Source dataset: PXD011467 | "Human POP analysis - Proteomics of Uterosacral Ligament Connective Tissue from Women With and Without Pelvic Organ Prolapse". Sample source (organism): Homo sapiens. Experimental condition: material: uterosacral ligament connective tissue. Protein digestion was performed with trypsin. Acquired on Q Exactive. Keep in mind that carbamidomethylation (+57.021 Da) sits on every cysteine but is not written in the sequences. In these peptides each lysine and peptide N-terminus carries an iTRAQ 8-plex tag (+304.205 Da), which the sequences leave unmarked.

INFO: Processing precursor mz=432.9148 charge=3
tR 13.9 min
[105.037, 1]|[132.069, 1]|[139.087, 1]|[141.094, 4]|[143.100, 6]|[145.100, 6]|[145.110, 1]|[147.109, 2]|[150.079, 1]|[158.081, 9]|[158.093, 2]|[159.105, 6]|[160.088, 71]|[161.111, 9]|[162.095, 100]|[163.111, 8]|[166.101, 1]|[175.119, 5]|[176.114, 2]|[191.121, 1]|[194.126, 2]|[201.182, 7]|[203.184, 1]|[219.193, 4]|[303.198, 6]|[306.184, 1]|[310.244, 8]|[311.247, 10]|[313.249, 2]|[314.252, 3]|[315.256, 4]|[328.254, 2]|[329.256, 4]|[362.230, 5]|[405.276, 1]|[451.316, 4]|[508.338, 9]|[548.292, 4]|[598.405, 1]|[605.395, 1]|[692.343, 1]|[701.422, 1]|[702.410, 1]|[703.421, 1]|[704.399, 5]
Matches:
1. GADGSPGK | strong, 90%
Mods: only the fixed ones; Molecular formula: C41[13C]14H93N15[15N]2O18; Monoisotopic mass: 1295.7295 Da; Precursor error: -5.3 ppm; Intensity explained: 10%; Backbone bonds with an ion: 5 of 7; Source protein: Collagen alpha-1(I) chain (COL1A1, P02452); Position in protein: 752-759; Stretches of unproven order: A2-D3, G4-S5
Peak assignments:
451.316 y1
508.338 y2
605.395 y3
303.198 y3++
362.230 b1
548.292 b3
692.343 b5
405.276 a2